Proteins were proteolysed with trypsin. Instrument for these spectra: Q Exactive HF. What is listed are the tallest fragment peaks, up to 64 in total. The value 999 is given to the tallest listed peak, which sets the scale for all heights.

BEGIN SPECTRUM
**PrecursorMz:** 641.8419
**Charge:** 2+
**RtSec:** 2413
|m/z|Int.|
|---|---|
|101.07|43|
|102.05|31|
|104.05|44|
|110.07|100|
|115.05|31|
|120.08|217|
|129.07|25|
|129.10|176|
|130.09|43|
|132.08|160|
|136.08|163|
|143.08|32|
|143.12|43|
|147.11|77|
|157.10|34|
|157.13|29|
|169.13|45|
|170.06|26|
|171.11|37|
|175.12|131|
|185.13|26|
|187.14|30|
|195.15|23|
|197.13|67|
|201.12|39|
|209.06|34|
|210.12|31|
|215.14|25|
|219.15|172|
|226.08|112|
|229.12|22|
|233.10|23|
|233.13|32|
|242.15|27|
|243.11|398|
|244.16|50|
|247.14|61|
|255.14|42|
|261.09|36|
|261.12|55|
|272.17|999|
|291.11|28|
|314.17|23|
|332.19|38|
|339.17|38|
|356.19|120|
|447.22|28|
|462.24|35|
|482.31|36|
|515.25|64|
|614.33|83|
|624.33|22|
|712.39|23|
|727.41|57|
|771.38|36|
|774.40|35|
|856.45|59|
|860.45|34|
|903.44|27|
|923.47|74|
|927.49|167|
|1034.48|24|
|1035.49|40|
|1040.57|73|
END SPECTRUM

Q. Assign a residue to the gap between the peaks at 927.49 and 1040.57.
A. Gap: 113.08 | Match: leucine or isoleucine (L/I) | Residue mass: 113.08

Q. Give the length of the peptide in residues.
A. 12 residues in total.

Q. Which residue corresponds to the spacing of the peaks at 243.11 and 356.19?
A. A difference of 113.08 is observed; it matches leucine or isoleucine (L/I), residue mass 113.08.

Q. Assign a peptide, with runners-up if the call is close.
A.
1. NQIAELVGADPR	0.99

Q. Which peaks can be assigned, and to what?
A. 175.12 [y_1] | 272.17 [y_2] | 515.25 [y_5] | 614.33 [y_6] | 727.41 [y_7] | 856.45 [y_8] | 927.49 [y_9] | 1040.57 [y_10] | 243.11 [b_2] | 356.19 [b_3] | 255.14 [y_2-17] | 226.08 [b_2-17] | 339.17 [b_3-17] | 129.07 [int GA] | 129.10 [int VG-28] | 157.10 [int VG] | 157.13 [int IA-28] | 185.13 [int IA] | 242.15 [int QI] | 314.17 [int IAE] | 101.07 [immonium Q] | 102.05 [immonium E]

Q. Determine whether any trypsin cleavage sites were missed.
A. Missed sites: 0.